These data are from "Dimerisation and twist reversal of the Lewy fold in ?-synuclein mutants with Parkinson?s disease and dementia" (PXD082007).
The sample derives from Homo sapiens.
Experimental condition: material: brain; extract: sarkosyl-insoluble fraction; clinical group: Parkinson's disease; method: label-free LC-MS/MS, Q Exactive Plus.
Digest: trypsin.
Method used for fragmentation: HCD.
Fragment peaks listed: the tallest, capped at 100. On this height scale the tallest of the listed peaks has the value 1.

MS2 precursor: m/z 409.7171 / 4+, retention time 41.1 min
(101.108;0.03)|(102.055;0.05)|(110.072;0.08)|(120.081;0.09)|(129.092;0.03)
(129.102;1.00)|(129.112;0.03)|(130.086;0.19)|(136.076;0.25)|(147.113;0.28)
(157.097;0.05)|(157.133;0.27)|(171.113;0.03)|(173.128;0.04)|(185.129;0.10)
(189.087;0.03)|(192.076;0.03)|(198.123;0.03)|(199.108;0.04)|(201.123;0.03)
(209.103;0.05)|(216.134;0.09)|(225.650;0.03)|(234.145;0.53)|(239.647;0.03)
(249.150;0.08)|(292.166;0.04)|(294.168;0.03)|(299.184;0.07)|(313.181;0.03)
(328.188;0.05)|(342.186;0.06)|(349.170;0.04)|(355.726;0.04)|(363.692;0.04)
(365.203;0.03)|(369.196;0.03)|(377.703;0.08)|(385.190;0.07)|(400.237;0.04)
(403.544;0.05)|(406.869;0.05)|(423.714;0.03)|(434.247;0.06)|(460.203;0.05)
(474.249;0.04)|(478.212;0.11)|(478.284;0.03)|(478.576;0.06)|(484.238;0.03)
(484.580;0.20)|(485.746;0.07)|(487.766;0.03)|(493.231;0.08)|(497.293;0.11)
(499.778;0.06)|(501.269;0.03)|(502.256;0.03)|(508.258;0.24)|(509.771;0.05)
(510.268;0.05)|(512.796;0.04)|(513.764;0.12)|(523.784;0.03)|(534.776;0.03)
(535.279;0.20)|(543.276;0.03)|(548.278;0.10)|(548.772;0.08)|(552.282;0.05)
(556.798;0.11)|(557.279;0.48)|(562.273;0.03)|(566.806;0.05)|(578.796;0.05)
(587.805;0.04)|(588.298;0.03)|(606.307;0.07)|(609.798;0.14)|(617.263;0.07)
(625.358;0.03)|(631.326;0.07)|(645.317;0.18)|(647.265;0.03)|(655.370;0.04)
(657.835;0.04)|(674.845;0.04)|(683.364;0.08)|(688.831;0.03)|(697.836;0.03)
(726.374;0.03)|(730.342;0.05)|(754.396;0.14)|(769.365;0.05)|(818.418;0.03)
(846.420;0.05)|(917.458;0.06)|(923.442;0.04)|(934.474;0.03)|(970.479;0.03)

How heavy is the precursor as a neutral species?
First m/z − 1.00728, then × 4: 1634.839 Da.

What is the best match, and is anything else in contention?
LAHRLFEYKEDSK, probability 99%

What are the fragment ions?
mz,ion
147.113,y1
234.145,y2
349.170,y3
478.212,y4
606.307,y5
769.365,y6
385.190,y6(2+)
657.835,y10(2+)
726.374,y11(2+)
484.580,y11(3+)
508.258,y12(3+)
185.129,b2
478.284,b4
239.647,b4(2+)
434.247,b7(2+)
129.102,y1-18
130.086,y1-17
216.134,y2-18
460.203,y4-18
588.298,y5-18
157.133,a2
365.203,AHR internal
101.108,K immonium
102.055,E immonium
110.072,H immonium
120.081,F immonium
129.112,R immonium
136.076,Y immonium

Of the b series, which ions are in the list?
b2, b4 and b7.

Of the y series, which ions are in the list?
y1, y2, y3, y4, y5, y6, y10, y11 and y12.